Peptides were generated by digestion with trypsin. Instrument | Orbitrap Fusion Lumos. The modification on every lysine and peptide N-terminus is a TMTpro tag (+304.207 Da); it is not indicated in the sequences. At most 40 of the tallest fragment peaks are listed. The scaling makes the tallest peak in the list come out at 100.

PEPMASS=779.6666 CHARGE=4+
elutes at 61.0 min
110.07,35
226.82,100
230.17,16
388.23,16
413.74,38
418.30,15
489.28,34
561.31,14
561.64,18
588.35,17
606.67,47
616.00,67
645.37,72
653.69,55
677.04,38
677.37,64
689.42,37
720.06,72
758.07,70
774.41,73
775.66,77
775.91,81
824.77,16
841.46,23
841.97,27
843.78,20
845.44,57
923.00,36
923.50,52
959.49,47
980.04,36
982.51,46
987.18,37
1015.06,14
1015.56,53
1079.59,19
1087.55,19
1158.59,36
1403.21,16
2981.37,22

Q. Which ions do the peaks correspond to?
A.
388.23 y3
489.28 y4
588.35 y5
645.37 y6
774.41 y7
845.44 y8
959.49 y9
1087.55 y10
1158.59 y11
418.30 b1
841.46 b9^2
561.31 b9^3
923.00 b10^2
1015.06 b12^2
677.04 b12^3
677.37 int(KED)
561.64 b9^3 M+1
841.97 b9^2 M+1
923.50 b10^2 M+1

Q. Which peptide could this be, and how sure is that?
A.
1) LMKEDRDANYIAQNAEGVTVNR (confident)

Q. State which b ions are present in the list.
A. b1, b9, b10 and b12.

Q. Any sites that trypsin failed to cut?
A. The peptide has 2, after K3 and R6.